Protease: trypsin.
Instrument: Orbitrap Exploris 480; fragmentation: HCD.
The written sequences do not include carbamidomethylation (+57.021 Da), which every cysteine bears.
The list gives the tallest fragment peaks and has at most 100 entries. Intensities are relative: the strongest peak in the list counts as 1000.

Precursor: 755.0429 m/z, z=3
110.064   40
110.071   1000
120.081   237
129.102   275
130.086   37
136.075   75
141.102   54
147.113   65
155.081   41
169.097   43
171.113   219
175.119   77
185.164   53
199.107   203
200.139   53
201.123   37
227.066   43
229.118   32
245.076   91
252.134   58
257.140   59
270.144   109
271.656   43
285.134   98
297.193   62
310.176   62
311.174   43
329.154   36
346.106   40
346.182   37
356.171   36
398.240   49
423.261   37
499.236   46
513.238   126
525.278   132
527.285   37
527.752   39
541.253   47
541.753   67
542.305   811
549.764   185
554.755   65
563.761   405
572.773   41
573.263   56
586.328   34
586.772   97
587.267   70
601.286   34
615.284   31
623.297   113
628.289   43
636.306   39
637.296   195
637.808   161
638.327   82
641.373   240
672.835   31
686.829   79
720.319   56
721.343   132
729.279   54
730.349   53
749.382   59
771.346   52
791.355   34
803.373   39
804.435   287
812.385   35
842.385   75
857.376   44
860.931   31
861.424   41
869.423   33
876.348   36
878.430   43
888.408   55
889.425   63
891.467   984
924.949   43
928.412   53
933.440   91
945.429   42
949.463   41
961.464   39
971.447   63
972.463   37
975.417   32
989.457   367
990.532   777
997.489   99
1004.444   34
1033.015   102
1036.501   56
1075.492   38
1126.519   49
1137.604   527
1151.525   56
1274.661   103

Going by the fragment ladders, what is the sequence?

The neutral mass is 2262.107 Da for the 3+ precursor at m/z 755.0429.

y ions, from the C-terminus, starting at water plus a proton (19.018):
y1 175.119: +156.101 = R
y3 346.182: +171.063 = a gap that could be G + N
y5 542.305: +196.123 = a gap that could be P + V
y6 641.373: +99.068 = V
y7 804.435: +163.062 = Y
y8 891.467: +87.032 = S
y9 990.532: +99.065 = V
y10 1137.604: +147.072 = F
y11 1274.661: +137.057 = H
How far from the last y ion to MH+? 988.45 = a gap, left open

b series, read from the N-terminus, beginning at a proton (1.007):
b2 199.107: +198.100 = a gap that could be P + T
b3 270.144: +71.037 = A
b4 398.240: +128.096 = K
b5 527.285: +129.045 = E
b7 771.346: +244.061 = a gap that could be D + E
b8 842.385: +71.039 = A
b9 989.457: +147.072 = F
b10 1126.519: +137.062 = H

Together the steps give (198.100 Da)AKE(244.061 Da)AFHFVSYV(196.123 Da)(171.063 Da)R, with each open stretch written as its mass.

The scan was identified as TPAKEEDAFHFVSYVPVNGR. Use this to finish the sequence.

TP weighs 198.100, for the gap of 198.100.
ED weighs 244.070, for the gap of 244.061.
PV weighs 196.121, for the gap of 196.123.
NG weighs 171.064, for the gap of 171.063.
The whole peptide comes to 2262.107 Da, against 2262.107 measured.

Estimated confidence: 0.99
Annotated peaks:
175.119 → y1
346.182 → y3
542.305 → y5
271.656 → y5++
641.373 → y6
804.435 → y7
891.467 → y8
990.532 → y9
1137.604 → y10
1274.661 → y11
933.440 → y16++
997.489 → y17++
1033.015 → y18++
199.107 → b2
270.144 → b3
398.240 → b4
527.285 → b5
771.346 → b7
842.385 → b8
989.457 → b9
1126.519 → b10
563.761 → b10++
637.296 → b11++
686.829 → b12++
730.349 → b13++
329.154 → y3-NH3
525.278 → y5-NH3
252.134 → b3-H2O
971.447 → b9-H2O
554.755 → b10-H2O++
628.289 → b11-H2O++
721.343 → b13-H2O++
1036.501 → b19-NH3++
171.113 → a2
961.464 → a9
141.102 → int PA-CO
169.097 → int PA
200.139 → int AK
257.140 → int FH-CO
285.134 → int FH
297.193 → int PAK
356.171 → int AFH
110.071 → imm H
120.081 → imm F
136.075 → imm Y
Another precursor seems to contribute: EDLDSAEYYLYK, charge 2, m/z 754.84; its peaks: y1 147.113, b2 245.076, y2 310.176, y3 423.261, y5 749.382, y6 878.430, y7 949.463, y9 1151.525